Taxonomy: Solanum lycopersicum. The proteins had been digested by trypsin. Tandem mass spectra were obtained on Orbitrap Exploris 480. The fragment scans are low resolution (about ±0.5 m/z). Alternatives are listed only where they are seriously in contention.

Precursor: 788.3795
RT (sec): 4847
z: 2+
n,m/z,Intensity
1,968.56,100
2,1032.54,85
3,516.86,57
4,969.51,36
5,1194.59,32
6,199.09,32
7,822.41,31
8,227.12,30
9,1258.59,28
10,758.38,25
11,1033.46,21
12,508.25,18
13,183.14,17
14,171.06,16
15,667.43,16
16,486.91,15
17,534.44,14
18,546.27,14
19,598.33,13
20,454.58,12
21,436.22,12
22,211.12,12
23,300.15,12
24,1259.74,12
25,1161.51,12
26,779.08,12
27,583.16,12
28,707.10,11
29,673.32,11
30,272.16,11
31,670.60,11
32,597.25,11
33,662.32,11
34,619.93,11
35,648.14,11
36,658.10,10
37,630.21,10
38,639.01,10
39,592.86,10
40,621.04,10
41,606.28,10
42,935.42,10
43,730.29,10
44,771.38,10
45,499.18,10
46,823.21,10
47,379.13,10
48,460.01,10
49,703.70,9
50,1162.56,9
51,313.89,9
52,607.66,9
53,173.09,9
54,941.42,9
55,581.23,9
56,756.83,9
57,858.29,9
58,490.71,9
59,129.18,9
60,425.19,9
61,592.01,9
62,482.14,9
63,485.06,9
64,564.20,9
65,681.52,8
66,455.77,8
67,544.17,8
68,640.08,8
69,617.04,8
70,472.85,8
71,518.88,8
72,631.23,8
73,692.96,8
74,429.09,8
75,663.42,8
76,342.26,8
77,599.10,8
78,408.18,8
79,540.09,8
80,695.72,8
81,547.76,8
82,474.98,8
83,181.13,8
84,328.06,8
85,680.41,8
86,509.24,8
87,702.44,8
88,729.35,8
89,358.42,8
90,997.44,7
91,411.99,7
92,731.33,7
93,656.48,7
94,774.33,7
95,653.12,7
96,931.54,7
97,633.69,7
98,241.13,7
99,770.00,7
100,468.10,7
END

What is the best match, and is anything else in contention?
- ESTPEPLC(+57.02)QVM(+15.99)LR	almost certain, 99%

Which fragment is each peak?
534.44	y4
662.32	y5
822.41	y6
411.99	y6++
935.42	y7
1032.54	y8
516.86	y8++
1161.51	y9
1258.59	y10
680.41	y11++
544.17	b5
199.09	b2-H2O
300.15	b3-H2O
1033.46	y8 13C
1162.56	y9 13C
1259.74	y10 13C

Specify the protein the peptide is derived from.
Lactoylglutathione lyase (LOC101251054, A0A3Q7FS97), residues 149 to 161.

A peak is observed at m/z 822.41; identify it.
The identity of the m/z 822.41 peak is y6: the last 6 residues (CQVMLR), charge 1+.

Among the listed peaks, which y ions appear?
y4, y5, y6, y7, y8, y9, y10 and y11.

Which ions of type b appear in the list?
b5.